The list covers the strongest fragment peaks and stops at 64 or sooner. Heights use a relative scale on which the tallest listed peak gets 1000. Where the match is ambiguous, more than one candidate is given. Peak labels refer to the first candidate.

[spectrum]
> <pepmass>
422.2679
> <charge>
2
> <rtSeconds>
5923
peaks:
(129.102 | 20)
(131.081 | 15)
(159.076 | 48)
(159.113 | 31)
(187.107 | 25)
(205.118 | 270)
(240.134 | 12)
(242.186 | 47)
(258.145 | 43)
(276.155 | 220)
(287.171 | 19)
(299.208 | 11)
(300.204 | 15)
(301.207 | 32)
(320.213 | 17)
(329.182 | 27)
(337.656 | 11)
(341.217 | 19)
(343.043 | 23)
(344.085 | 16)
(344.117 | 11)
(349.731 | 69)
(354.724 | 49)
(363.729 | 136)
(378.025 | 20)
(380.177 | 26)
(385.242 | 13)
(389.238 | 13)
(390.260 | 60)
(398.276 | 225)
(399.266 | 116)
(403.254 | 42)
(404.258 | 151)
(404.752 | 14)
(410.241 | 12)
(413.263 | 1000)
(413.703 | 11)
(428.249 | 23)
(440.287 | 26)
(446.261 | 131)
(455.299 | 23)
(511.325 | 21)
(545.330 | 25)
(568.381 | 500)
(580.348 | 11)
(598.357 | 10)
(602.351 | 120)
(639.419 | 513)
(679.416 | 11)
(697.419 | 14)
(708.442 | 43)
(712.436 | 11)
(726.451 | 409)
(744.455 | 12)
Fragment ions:
- 205.118: y2
- 276.155: y3
- 389.238: y4
- 446.261: y5
- 545.330: y6
- 602.351: y7
- 242.186: b2
- 299.208: b3
- 398.276: b4
- 455.299: b5
- 568.381: b6
- 639.419: b7
- 320.213: b7(2+)
- 726.451: b8
- 363.729: b8(2+)
- 187.107: y2-H2O
- 258.145: y3-H2O
- 428.249: y5-H2O
- 697.419: y8-H2O
- 708.442: b8-H2O
- 354.724: b8-H2O(2+)
- 413.263: precursor-H2O(2+)
- 131.081: int(AS-CO)
- 159.076: int(AS)
- 329.182: int(GIAS)
- 341.217: int(VGIA)
Interpretation: KLGVGIASV
Conf.: confident
Modified residues: none
Calculated monoisotopic mass: 842.5226 Da
Precursor error: -1.5 ppm
Matched intensity: 83%

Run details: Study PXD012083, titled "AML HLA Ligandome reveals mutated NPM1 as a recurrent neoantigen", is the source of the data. Sample species: Homo sapiens. Conditions of this sample: material: peripheral blood mononuclear cells; clinical group: acute myeloid leukemia; extract: HLA-bound peptides (immunoprecipitation). Enzyme: none (no digestion step). Dissociation method: CID.